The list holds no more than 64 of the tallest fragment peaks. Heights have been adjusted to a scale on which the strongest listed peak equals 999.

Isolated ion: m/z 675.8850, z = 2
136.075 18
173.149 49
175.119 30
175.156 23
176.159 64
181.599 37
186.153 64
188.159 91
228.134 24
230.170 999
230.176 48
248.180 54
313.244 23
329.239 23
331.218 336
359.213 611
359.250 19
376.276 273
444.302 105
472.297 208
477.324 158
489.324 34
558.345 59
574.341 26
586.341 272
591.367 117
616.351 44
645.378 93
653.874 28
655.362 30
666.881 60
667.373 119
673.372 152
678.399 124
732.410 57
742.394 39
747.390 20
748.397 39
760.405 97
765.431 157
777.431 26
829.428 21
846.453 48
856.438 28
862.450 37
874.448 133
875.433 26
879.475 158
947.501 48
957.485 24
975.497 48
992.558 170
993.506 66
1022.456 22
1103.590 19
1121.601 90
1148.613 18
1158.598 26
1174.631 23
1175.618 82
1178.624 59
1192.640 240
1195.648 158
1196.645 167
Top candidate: [TMT6plex]-ELNSSNTK[TMT6plex] (firm)
PTMs: a TMT 6/10/11-plex tag on the N-terminus and a TMT 6/10/11-plex tag on K8 | Explained intensity: 74% | Cleavages seen: 7 of 7 | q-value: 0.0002 | Source protein: 1-phosphatidylinositol 4,5-bisphosphate phosphodiesterase beta-4 (Plcb4, Q9QW07) | Location: 1109-1116 | Observed mass: 1349.755 Da | Residues the ladder does not order: none
Peak labels:
136.075 18 ?
173.149 49 ?
175.119 30 ?
175.156 23 ?
176.159 64 ?
181.599 37 ?
186.153 64 ?
188.159 91 ?
228.134 24 internal-LN
230.170 999 intact tag
230.176 48 ?
248.180 54 ?
313.244 23 ?
329.239 23 ?
331.218 336 a1+
359.213 611 b1+
359.250 19 y1-NH3+
376.276 273 y1+
444.302 105 a2+
472.297 208 b2+
477.324 158 y2+
489.324 34 ?
558.345 59 a3+
574.341 26 y3-NH3+
586.341 272 b3+
591.367 117 y3+
616.351 44 ?
645.378 93 a4+
653.874 28 ?
655.362 30 b4-H2O+
666.881 60 precursor-H2O++
667.373 119 precursor-NH3++
673.372 152 b4+
678.399 124 y4+
732.410 57 a5+
742.394 39 b5-H2O+
747.390 20 ?
748.397 39 ?
760.405 97 b5+
765.431 157 y5+
777.431 26 ?
829.428 21 ?
846.453 48 a6+
856.438 28 b6-H2O+
862.450 37 y6-NH3+
874.448 133 b6+
875.433 26 ?
879.475 158 y6+
947.501 48 a7+
957.485 24 b7-H2O+
975.497 48 b7+
992.558 170 y7+
993.506 66 ?
1022.456 22 ?
1103.590 19 ?
1121.601 90 ?
1148.613 18 ?
1158.598 26 ?
1174.631 23 ?
1175.618 82 ?
1178.624 59 ?
1192.640 240 ?
1195.648 158 ?
1196.645 167 ?

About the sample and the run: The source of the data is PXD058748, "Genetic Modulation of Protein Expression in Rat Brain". Source organism: Rattus norvegicus. Enzymatic digestion was performed using trypsin. MS instrument: Orbitrap Fusion | fragmentation: HCD.